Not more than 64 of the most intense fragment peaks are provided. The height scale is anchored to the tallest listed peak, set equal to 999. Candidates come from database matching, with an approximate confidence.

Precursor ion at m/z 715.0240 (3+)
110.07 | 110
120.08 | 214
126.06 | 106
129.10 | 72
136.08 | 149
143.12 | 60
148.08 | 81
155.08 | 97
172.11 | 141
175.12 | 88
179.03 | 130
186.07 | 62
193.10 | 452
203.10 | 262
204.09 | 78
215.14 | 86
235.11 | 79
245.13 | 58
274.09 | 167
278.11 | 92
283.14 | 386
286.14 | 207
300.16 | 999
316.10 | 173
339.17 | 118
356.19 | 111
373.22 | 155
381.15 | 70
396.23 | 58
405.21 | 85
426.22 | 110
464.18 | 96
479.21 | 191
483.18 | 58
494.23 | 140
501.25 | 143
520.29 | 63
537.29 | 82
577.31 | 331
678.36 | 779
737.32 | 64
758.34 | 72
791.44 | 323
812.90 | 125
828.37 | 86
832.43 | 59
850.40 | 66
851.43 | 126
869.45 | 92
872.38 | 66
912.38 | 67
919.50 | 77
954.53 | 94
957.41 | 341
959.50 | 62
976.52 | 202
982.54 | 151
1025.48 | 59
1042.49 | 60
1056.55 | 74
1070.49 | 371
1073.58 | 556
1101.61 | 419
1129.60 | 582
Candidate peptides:
1) [Carbamidomethyl]-YGADIHNELPGQITGFPTR (0.70)
Measured neutral mass: 2142.050 Da
Marked peaks: 300.16 = int. ADI, 678.36 = y6, 1073.58 = y10, 193.10 = a1, 283.14 = int. PGQ, 1070.49 = b9, 957.41 = b8, 577.31 = y5, 791.44 = y7, 120.08 = Imm-F, 976.52 = y9, 479.21 = b8²⁺, 373.22 = y3, 136.08 = Imm-Y, 494.23 = int. IHNE, 356.19 = y3-NH3, 110.07 = Imm-H, 155.08 = int. PG, 464.18 = b4, 278.11 = b2, 175.12 = y1, 828.37 = b7, 215.14 = int. IT, 537.29 = y10²⁺, 919.50 = y8, 1056.55 = y10-NH3, 381.15 = int. HNE, 520.29 = y4, 959.50 = y9-NH3, 1042.49 = a9, 245.13 = int. FP, 396.23 = y7²⁺

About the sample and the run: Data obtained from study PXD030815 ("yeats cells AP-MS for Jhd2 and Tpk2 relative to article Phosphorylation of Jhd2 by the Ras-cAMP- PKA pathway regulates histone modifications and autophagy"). Sample: Saccharomyces cerevisiae. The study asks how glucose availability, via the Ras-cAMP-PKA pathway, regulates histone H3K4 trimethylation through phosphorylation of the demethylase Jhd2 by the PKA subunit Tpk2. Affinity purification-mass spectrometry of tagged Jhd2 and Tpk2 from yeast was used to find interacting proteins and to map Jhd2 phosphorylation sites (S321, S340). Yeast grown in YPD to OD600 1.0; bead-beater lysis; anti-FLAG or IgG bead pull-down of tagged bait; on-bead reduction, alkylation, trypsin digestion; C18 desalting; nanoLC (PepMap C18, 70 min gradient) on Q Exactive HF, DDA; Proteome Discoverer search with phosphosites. Sample conditions: material: affinity-purified protein complexes from cell lysate; medium: YPD rich medium; time: grown to OD600 1.0; extract: anti-FLAG or IgG bead affinity purification, on-bead trypsin digest. Enzymatic digestion was performed using trypsin. Spectra were recorded on Q Exactive HF using HCD fragmentation.